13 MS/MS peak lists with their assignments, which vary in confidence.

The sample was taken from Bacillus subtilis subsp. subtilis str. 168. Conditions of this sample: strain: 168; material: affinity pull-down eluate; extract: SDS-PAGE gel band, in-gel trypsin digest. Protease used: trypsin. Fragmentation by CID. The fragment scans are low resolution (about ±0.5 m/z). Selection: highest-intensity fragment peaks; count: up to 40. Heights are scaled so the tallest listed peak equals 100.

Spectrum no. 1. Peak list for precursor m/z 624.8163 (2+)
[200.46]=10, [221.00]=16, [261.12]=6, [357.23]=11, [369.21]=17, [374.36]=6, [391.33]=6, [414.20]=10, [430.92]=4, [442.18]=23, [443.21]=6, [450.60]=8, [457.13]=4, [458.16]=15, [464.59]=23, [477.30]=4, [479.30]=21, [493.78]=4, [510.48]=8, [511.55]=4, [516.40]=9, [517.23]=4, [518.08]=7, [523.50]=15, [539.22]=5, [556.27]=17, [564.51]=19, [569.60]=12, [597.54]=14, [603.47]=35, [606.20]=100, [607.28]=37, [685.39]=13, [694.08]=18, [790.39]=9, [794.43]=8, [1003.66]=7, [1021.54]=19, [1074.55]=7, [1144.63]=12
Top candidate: NINLTEEM[Oxidation]LR
Assignment confidence: probable, 90%
Lower-ranked matches: none
Fragment assignments: 564.51 [y4] | 794.43 [y6] | 1021.54 [y8] | 556.27 [b5] | 685.39 [b6] | 1074.55 [b9] | 1003.66 [y8-H2O] | 539.22 [b5-NH3]

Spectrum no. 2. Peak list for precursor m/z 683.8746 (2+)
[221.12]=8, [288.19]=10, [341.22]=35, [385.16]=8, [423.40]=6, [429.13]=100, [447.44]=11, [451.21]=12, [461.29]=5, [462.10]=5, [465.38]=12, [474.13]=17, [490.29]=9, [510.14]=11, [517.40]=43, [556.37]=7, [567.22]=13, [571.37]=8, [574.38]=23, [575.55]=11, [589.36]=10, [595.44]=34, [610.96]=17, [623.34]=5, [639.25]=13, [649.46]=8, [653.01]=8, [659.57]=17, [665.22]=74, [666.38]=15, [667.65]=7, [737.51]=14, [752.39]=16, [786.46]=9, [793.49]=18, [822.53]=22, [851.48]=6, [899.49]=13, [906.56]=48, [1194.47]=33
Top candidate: AM[Oxidation]LELLYATGIR
Assignment confidence: probable, 90%
Lower-ranked matches: none
Fragment assignments: 288.19 [y2] | 517.40 [y5] | 793.49 [y7] | 906.56 [y8] | 461.29 [b4] | 574.38 [b5] | 556.37 [b5-H2O] | 575.55 [b5+i]

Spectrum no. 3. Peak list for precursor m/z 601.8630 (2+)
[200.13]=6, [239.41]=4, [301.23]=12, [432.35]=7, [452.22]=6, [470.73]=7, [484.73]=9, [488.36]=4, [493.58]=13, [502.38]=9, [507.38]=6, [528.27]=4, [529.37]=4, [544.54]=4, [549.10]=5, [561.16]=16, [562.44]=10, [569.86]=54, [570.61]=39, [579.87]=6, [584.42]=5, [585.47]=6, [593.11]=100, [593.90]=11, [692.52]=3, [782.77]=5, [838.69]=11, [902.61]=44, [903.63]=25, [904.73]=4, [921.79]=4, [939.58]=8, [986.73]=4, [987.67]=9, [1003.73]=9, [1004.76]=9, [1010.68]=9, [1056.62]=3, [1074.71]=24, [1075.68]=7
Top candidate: KATPIIM[Oxidation]LTAK
Assignment confidence: confident, 99%
Lower-ranked matches: none
Fragment assignments: 432.35 [y4] | 692.52 [y6] | 902.61 [y8] | 1003.73 [y9] | 502.38 [y9(2+)] | 1074.71 [y10] | 301.23 [b3] | 562.44 [y5-NH3] | 986.73 [y9-NH3] | 493.58 [b9(2+) or y9-H2O(2+)] | 593.11 [precursor-H2O(2+)] | 903.63 [y8+i] | 1075.68 [y10+i]

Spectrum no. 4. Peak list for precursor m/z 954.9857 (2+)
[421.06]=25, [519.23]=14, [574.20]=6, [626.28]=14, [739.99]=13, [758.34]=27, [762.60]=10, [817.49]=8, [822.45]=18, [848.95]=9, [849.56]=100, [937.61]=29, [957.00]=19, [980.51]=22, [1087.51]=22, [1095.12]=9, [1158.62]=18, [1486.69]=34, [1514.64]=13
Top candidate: IVPIGEAAASAIEEYM[Oxidation]TK
Assignment confidence: probable, 90%
Lower-ranked matches: none
Fragment assignments: 1087.51 [y9] | 1158.62 [y10] | 1486.69 [y14] | 848.95 [y16(2+)] | 822.45 [b9] | 980.51 [b11] | 1514.64 [b15]

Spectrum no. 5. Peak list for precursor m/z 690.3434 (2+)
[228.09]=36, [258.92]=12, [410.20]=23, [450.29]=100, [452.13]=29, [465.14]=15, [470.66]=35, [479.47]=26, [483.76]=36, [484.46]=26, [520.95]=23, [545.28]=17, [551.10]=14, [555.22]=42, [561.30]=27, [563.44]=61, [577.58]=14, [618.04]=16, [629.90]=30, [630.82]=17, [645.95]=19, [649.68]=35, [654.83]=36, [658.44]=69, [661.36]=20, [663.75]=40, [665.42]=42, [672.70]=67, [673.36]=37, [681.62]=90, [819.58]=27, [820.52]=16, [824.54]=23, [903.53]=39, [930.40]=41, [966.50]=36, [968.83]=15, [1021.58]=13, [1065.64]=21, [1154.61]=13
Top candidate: LNSVM[Oxidation]QQLM[Oxidation]QR
Assignment confidence: confident, 99%
Lower-ranked matches: none
Fragment assignments: 450.29 [y3] | 563.44 [y4] | 819.58 [y6] | 410.20 [y6(2+)] | 966.50 [y7] | 483.76 [y7(2+)] | 1065.64 [y8] | 228.09 [b2] | 561.30 [b5] | 930.40 [b8] | 545.28 [y4-H2O] | 661.36 [a6] | 681.62 [precursor-H2O(2+)] | 820.52 [y6+i]

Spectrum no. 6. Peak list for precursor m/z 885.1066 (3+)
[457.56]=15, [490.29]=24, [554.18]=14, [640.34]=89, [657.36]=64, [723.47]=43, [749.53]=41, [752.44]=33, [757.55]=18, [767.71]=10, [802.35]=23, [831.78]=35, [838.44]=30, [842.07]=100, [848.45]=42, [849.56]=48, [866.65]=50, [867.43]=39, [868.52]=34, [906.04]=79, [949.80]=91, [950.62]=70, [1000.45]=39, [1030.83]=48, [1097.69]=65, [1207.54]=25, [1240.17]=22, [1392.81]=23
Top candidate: EIEVDAVSDGETVVIPGIM[Oxidation]EHIER
Assignment confidence: probable, 90%
Lower-ranked matches: none
Fragment assignments: 554.18 [y4] | 1000.45 [y8] | 1097.69 [y9] | 848.45 [y15(2+)] | 906.04 [y16(2+)] | 949.80 [y17(2+)] | 657.36 [b6] | 1240.17 [b23(2+)]

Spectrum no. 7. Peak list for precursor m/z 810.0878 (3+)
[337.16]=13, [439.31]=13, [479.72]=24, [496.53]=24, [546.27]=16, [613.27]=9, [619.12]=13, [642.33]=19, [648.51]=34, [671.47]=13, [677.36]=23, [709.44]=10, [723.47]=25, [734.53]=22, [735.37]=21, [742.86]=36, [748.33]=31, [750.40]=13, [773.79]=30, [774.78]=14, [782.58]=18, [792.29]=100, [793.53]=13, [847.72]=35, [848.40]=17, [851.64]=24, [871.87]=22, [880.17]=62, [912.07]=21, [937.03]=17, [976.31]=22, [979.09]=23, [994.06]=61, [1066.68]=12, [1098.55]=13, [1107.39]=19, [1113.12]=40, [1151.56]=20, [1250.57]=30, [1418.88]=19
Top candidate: SVQELLGHSNLSSTQIYTHVSK
Assignment confidence: probable, 90%
Lower-ranked matches: none
Fragment assignments: 734.53 [y6] | 847.72 [y7] | 1250.57 [y11] | 851.64 [y15(2+)] | 880.17 [y16(2+)] | 748.33 [y20(3+)] | 848.40 [b16(2+)] | 1098.55 [b20(2+)] | 709.44 [b7-H2O] | 782.58 [b15-H2O(2+)]

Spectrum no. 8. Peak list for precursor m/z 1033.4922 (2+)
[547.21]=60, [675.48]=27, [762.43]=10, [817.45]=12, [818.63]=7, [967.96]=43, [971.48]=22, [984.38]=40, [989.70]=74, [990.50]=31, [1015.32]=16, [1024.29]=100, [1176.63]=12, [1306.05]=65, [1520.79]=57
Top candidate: ELEELFEVSDISQPAGM[Oxidation]R
Assignment confidence: probable, 90%
Lower-ranked matches: none
Fragment assignments: 547.21 [y5] | 675.48 [y6] | 762.43 [y7] | 990.50 [y9] | 1176.63 [y11] | 1306.05 [y12] | 989.70 [b8] | 971.48 [b8-H2O] | 1024.29 [precursor-H2O(2+)]

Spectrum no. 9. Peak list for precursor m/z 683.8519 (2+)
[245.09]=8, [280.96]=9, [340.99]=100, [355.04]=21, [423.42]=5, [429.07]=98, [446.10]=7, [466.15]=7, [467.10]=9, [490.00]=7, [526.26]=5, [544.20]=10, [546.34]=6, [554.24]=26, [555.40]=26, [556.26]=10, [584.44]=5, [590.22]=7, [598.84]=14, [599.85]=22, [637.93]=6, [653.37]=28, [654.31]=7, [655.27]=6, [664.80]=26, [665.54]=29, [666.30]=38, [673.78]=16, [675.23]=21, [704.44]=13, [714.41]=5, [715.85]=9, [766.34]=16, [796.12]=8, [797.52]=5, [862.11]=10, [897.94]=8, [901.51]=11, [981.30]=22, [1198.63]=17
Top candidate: GLSQNTIVSYER
Assignment confidence: confident, 99%
Lower-ranked matches: none
Fragment assignments: 467.10 [y3] | 554.24 [y4] | 653.37 [y5] | 766.34 [y6] | 981.30 [y8] | 598.84 [y10(2+)] | 714.41 [b7] | 546.34 [y9-H2O(2+)] | 584.44 [b6-NH3] | 654.31 [y5+i]

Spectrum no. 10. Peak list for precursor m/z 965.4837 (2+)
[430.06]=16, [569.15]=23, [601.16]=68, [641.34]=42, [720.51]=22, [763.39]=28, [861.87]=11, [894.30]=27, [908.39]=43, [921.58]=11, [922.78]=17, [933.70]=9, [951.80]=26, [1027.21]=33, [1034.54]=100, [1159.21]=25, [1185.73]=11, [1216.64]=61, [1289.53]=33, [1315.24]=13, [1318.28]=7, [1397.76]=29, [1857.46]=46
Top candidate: SDNIGEEIM[Oxidation]GVQPNAVLK
Assignment confidence: possible, 60%
Lower-ranked matches: none
Fragment assignments: 641.34 [y6] | 1185.73 [y11] | 430.06 [b4] | 1289.53 [b12] | 908.39 [y9-NH3]

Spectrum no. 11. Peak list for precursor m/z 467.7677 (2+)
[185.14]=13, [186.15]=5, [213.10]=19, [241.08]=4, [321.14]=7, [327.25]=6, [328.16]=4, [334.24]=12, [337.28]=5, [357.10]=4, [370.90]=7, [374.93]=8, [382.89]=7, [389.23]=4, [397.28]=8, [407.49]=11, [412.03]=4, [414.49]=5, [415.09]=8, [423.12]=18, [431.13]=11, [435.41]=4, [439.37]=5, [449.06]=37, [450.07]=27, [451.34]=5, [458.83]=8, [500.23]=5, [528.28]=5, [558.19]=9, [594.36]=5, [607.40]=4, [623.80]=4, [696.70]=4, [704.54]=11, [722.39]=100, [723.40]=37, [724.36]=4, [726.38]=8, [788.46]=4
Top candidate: VLDSILM[Oxidation]K
Assignment confidence: likely, 80%
Lower-ranked matches: none
Fragment assignments: 407.49 [y3] | 607.40 [y5] | 722.39 [y6] | 213.10 [b2] | 415.09 [b4] | 528.28 [b5] | 788.46 [b7] | 389.23 [y3-H2O] | 397.28 [b4-H2O] | 185.14 [a2] | 458.83 [precursor-H2O(2+)] | 723.40 [y6+i]

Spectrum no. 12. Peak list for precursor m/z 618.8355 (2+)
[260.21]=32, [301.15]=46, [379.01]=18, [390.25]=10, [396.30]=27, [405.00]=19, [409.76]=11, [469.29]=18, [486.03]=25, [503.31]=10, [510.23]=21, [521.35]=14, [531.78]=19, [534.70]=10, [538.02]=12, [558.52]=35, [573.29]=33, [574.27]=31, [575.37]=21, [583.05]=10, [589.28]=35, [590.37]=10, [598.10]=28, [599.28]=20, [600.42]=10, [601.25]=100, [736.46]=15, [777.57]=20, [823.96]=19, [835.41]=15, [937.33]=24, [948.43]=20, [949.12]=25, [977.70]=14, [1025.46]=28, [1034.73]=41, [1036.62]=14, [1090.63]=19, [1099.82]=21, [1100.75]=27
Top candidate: HYISIYAELK
Assignment confidence: likely, 80%
Lower-ranked matches: none
Fragment assignments: 260.21 [y2] | 736.46 [y6] | 301.15 [b2] | 777.57 [b6] | 1090.63 [b9] | 396.30 [b3-H2O]

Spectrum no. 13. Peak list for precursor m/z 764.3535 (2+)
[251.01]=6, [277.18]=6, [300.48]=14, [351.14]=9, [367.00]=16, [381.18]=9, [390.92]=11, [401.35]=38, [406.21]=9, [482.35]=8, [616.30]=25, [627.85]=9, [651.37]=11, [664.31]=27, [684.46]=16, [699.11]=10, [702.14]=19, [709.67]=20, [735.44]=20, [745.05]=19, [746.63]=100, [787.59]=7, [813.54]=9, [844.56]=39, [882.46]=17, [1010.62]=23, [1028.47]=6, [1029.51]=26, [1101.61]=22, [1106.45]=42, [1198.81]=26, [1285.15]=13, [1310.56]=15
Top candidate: SIEAVSQFDEQM[Oxidation]K
Assignment confidence: likely, 80%
Lower-ranked matches: none
Fragment assignments: 813.54 [y6] | 1028.47 [y8] | 1198.81 [y10] | 664.31 [y11(2+)] | 401.35 [b4] | 1106.45 [b10] | 277.18 [y2-NH3] | 1010.62 [y8-H2O] | 482.35 [b5-H2O] | 844.56 [b8-H2O]